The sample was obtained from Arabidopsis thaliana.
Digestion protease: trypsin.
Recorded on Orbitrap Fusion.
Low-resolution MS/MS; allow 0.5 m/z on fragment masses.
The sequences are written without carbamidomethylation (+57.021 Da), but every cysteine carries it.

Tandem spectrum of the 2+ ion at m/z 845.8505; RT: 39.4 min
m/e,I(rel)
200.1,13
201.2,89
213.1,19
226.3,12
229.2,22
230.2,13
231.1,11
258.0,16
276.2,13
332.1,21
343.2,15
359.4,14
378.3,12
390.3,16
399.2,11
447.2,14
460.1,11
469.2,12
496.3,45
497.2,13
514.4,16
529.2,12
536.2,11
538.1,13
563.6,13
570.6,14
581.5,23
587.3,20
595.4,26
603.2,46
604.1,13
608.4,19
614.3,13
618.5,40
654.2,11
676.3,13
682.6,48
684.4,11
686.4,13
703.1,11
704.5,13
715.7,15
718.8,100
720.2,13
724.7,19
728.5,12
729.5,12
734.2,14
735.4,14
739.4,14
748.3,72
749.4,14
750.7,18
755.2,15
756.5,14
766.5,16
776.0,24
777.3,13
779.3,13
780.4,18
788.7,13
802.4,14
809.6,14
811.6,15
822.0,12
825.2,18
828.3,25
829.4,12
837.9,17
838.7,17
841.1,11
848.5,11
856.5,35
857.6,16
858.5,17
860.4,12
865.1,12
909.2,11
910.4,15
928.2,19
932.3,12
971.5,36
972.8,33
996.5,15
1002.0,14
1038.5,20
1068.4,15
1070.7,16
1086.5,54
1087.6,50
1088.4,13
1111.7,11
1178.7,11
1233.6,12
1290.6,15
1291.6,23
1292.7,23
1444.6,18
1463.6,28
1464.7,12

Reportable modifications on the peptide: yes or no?
No modification to report.

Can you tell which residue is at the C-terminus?
The residue is lysine (K).

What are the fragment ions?
276.2 [y2 +EK], 496.3 [y4 +GY], 595.4 [y5 +V], 856.5 [y7 +TC], 971.5 [y8 +D], 1086.5 [y9 +D], 1233.6 [y10 +F], 1290.6 [y11 +G], 229.2 [b2 +DI], 587.3 [b6-H2O], 201.2 [a2], 497.2 [y4 isotope], 857.6 [y7 isotope]

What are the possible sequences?
DIGDGFDDTCVGYEK
Conf.: 0.99